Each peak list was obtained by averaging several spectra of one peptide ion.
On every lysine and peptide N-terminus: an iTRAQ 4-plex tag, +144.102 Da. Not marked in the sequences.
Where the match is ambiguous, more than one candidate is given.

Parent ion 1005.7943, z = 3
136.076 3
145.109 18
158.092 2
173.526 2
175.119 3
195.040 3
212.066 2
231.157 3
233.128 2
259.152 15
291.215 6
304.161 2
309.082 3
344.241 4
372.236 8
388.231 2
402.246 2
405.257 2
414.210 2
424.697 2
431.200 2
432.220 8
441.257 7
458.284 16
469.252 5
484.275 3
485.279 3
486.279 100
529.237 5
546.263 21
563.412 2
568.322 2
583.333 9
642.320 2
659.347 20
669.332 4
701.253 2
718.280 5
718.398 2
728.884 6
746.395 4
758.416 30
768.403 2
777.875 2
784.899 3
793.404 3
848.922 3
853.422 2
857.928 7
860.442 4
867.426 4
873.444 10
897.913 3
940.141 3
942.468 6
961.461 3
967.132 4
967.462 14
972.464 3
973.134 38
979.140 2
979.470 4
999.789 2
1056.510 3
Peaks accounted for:
imm. Y 136.076
cleaved tag 145.109
y(1)-NH3 158.092
y(1) 175.119
a(1) 231.157
b(1) 259.152
y(2) 304.161
a(2) 344.241
b(2) 372.236
internal EK 402.246
y(3)-H2O 414.210
y(3) 432.220
a(3) 458.284
b(3)-NH3 469.252
b(3) 486.279
y(4)-NH3 529.237
y(4) 546.263
b(4) 583.333
y(5)-NH3 642.320
y(5) 659.347
internal PYNNND 718.280
a(5) 718.398
y(11)-H3PO4++ 728.884
b(5) 746.395
y(6) 758.416
y(11)++ 777.875
y(12)-H3PO4++ 793.404
y(13)-H3PO4++ 857.928
b(6) 860.442
b(12)++ 867.426
y(7) 873.444
y(13)-H2O++ 897.913
y(8)-H3PO4 942.468
y(15)-H3PO4++ 972.464
prec-H3PO4+++ 973.134
b(14)-H2O++ 979.470
prec-H2O+++ 999.789
y(9)-H3PO4 1056.510
Top hit: NLNPYNNNDEEKQNS(ph)DVLNQER
Match probability: 99%
Mods: phosphorylation on S15; Formula: C115[13C]6H192N37[15N]2O49P; Intensity explained: 82%; Cleavages seen: 15 of 21; From protein: Uncharacterized protein PF3D7_1446700 (PF14_0444, Q8IL06)

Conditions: The sample was sourced from Plasmodium falciparum. Fragmentation was done with HCD.